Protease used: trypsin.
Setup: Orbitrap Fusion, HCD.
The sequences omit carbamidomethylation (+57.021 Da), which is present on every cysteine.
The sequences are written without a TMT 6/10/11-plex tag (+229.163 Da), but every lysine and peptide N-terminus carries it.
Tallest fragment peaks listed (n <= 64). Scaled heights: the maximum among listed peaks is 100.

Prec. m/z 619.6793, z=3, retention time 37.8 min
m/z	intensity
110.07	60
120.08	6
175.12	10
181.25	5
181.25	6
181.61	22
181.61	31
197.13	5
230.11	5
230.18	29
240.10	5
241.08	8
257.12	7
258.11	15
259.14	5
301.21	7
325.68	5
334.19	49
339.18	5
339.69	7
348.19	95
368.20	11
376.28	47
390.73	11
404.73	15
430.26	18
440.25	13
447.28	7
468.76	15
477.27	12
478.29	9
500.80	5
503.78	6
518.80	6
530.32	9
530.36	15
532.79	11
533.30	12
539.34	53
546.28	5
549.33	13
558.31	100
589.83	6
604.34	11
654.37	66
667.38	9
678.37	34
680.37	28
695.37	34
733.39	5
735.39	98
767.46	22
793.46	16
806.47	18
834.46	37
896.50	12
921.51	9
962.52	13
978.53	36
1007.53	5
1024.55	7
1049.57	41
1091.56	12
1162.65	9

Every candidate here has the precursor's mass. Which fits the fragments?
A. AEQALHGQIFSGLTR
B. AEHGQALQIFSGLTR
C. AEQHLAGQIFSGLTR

Answer: C

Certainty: high
Fragment assignments:
ion	m/z
y1 +R	175.12
y5	533.30
y6 +F	680.37
y7 +I	793.46
y8 +Q	921.51
y9 +G	978.53
y10 +A	1049.57
y11 +L	1162.65
b1 +A	301.21
b2 +E	430.26
b3 +Q	558.31
b4 +H	695.37
b4^2	348.19
b5^2 +L	404.73
b6^2 +A	440.25
b7^2 +G	468.76
b8^2 +Q	532.79
y2-17	259.14
b4-18^2	339.18
a3	530.32
a4	667.38
int. EQ-28	230.11
int. EQ-18	240.10
int. AGQ	257.12
int. EQ	258.11
Imm-H	110.07
Imm-F	120.08
Probably mixed in: FTAEGVQEIDYK [z=3] - y2 539.34, b3 549.33, y3 654.37, b4 678.37, b5 735.39, y4 767.46, b6 834.46, y5 896.50, b7 962.52, y6 1024.55, b8 1091.56